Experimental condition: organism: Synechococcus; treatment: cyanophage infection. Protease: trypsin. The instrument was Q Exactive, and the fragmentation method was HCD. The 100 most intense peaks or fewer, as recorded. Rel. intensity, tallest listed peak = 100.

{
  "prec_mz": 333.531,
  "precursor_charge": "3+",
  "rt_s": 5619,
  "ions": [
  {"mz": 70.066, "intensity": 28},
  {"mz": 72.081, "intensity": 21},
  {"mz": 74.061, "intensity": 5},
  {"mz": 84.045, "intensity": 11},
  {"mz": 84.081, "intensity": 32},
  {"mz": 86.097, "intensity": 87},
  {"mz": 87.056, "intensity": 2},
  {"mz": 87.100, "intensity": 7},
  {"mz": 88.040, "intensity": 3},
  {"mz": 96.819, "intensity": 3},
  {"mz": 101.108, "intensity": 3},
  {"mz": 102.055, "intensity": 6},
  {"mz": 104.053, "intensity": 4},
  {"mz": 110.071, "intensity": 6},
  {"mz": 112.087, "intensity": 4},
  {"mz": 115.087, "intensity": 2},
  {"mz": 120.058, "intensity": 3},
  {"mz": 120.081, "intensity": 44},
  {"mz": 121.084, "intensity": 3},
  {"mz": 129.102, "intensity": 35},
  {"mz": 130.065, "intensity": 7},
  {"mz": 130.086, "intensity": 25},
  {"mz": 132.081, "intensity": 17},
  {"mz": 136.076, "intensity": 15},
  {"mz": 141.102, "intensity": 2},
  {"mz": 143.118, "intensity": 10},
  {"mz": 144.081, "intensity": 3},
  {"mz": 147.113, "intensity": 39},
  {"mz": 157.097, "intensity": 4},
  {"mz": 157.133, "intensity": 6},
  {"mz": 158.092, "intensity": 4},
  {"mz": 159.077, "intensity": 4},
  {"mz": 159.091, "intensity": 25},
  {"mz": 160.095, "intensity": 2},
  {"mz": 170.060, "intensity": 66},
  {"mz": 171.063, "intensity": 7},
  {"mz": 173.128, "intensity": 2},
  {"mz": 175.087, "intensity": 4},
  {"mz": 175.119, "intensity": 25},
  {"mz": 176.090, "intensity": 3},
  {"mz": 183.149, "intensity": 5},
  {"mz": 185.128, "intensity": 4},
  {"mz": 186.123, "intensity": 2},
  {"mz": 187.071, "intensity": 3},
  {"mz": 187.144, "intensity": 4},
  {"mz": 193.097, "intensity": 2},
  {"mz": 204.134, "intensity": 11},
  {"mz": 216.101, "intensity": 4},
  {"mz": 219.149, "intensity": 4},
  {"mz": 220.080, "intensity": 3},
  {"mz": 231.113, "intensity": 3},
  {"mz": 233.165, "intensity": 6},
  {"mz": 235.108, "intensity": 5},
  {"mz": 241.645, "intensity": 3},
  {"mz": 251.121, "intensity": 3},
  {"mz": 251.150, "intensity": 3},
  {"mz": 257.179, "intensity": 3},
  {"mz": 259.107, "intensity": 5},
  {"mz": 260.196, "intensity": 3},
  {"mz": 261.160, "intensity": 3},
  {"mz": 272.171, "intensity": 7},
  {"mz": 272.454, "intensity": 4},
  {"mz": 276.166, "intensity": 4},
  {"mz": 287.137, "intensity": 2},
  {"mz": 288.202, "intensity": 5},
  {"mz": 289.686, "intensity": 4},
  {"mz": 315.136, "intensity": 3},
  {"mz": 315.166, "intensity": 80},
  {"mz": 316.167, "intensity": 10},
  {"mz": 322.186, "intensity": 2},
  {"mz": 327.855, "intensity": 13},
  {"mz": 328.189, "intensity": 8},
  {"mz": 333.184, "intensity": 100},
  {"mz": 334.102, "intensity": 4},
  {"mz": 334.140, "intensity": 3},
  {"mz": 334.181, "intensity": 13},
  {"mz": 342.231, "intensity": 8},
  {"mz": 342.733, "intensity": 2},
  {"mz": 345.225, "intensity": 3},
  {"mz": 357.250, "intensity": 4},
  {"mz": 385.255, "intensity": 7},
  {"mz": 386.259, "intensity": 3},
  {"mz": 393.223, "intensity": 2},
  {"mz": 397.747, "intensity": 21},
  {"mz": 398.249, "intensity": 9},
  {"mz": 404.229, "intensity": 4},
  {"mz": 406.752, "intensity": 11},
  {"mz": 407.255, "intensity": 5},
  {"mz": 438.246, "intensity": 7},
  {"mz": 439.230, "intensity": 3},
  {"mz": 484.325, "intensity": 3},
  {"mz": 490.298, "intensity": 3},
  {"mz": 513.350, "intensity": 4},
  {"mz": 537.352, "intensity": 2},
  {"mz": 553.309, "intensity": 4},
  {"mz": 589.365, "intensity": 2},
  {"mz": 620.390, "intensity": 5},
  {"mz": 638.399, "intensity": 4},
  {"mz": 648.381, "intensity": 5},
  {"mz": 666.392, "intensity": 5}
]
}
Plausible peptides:
1. WEGIRPLK (99%)
Theoretical neutral mass: 997.5709 Da
Residues whose order the peaks leave open: G3-I4
Interpreted peaks: 70.066 imm(P) | 74.061 y1++ | 84.045 imm(E-H2O) | 84.081 imm(K-NH3) | 86.097 imm(L/I) | 87.100 imm(L/I) isotope | 101.108 imm(K) | 102.055 imm(E) | 112.087 imm(R-NH3) | 129.102 y1-H2O | 130.086 y1-NH3 | 147.113 y1 | 159.091 imm(W) | 160.095 imm(W) isotope | 257.179 y4++ | 260.196 y2 | 327.855 prec-NH3+++ | 328.189 prec-NH3+++ isotope | 342.231 y6++ | 342.733 y6++ isotope | 357.250 y3 | 397.747 y7-H2O++ | 398.249 y7-H2O++ isotope | 406.752 y7++ | 407.255 y7++ isotope | 513.350 y4